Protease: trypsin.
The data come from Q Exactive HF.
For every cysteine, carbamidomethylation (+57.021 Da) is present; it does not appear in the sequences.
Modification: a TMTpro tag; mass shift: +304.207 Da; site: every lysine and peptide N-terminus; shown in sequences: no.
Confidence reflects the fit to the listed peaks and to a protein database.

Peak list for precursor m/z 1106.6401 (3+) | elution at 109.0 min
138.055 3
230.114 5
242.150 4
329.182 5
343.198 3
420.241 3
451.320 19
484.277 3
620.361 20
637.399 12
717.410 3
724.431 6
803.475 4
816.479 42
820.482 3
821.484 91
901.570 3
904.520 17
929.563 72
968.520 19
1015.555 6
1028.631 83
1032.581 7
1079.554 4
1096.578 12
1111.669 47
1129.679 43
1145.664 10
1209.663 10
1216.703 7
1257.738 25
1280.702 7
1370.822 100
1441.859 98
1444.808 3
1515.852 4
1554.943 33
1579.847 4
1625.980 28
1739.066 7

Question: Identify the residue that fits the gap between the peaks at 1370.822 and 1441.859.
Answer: Gap: 71.037 | Match: alanine (A) | Residue mass: 71.037

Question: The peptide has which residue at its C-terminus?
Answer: That is lysine (K).

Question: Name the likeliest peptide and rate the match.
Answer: DLSPVIVTQLALAIADLALQM(ox)PSWK
Confidence in the match: 0.99

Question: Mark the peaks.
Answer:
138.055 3 n/a
230.114 5 internal TQ
242.150 4 internal QL
329.182 5 internal VTQ
343.198 3 internal TQL
420.241 3 b1
451.320 19 y1
484.277 3 n/a
620.361 20 b3
637.399 12 y2
717.410 3 b4
724.431 6 y3
803.475 4 y4-H2O
816.479 42 b5
820.482 3 n/a
821.484 91 y4
901.570 3 a6
904.520 17 y5-CH4SO
929.563 72 b6
968.520 19 y5
1015.555 6 n/a
1028.631 83 b7
1032.581 7 y6-CH4SO
1079.554 4 y6-NH3
1096.578 12 y6
1111.669 47 b8-H2O
1129.679 43 b8
1145.664 10 y7-CH4SO
1209.663 10 y7
1216.703 7 y8-CH4SO
1257.738 25 b9
1280.702 7 y8
1370.822 100 b10
1441.859 98 b11
1444.808 3 y10-CH4SO
1515.852 4 y11-CH4SO
1554.943 33 b12
1579.847 4 y11
1625.980 28 b13
1739.066 7 b14

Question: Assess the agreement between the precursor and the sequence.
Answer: The m/z should be 1106.6395 in theory, so the error is +0.6 ppm.